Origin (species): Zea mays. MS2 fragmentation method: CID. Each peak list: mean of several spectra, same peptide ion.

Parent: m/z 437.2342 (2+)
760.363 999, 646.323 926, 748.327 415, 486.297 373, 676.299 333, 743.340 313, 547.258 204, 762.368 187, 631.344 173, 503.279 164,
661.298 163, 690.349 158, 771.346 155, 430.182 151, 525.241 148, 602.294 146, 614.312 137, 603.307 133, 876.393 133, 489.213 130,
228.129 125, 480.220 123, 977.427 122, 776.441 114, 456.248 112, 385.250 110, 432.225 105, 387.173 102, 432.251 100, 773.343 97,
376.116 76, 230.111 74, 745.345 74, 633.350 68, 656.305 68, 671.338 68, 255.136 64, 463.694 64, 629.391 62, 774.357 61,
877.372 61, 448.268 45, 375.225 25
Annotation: 385.250 (y3), 486.297 (y4), 646.323 (y5), 760.363 (y6), 228.129 (b2), 489.213 (b4), 602.294 (b5), 255.136 (y2-NH3), 743.340 (y6-NH3)
Ranking:
1. INC(cam)TLPR (prob. 0.99)
Modifications: carbamidomethylation on C3
Formula: C36H64N12O11S
Matched intensity: 43%
Order taken from the database: P6-R7